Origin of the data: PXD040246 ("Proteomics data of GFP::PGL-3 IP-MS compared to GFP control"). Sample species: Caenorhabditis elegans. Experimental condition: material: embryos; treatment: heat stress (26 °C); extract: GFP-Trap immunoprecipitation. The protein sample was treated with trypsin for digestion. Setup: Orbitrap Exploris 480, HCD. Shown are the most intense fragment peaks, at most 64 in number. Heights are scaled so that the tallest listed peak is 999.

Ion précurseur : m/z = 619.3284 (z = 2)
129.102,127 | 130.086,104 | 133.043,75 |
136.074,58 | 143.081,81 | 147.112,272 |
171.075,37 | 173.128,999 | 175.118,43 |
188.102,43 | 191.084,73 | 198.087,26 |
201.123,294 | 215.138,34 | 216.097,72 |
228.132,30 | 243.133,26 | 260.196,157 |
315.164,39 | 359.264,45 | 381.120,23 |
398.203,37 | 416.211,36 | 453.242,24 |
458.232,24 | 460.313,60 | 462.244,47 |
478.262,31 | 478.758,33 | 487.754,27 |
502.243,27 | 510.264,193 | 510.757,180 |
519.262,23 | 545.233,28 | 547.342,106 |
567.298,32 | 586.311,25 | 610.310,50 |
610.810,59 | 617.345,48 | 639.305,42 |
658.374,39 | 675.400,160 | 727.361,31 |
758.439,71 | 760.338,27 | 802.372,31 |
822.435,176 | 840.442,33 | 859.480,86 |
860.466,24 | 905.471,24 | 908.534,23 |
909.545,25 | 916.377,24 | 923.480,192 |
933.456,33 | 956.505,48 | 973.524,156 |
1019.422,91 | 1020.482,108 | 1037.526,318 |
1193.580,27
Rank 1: SLNTM[Oxidation]QSTVLK
Match confidence: very strong, 99%
Elemental formula: C51H92N14O19S
From protein: Nsp1_C domain-containing protein (npp-11, O01576)
Protein's organism: Caenorhabditis elegans
Measured neutral mass: 1236.642 Da
Peaks accounted for:
* 129.102 = y1-H2O
* 130.086 = y1-NH3
* 147.112 = y1
* 173.128 = a2
* 188.102 = internal-NT-CO
* 198.087 = internal-NT-H2O
* 201.123 = b2
* 216.097 = internal-NT
* 228.132 = internal-LN
* 260.196 = y2
* 315.164 = b3
* 359.264 = y3
* 398.203 = b4-H2O
* 416.211 = b4
* 453.242 = y8-H2O 2+
* 460.313 = y4
* 462.244 = y8 2+
* 510.264 = y9-H2O 2+
* 510.757 = y9-NH3 2+
* 519.262 = y9 2+
* 545.233 = b5-H2O
* 547.342 = y5
* 567.298 = y10-NH3 2+
* 610.810 = prec-NH3 2+
* 658.374 = y6-NH3
* 675.400 = y6
* 758.439 = y7-CH4SO
* 822.435 = y7
* 859.480 = y8-CH4SO
* 905.471 = y8-H2O
* 923.480 = y8
* 973.524 = y9-CH4SO
* 1037.526 = y9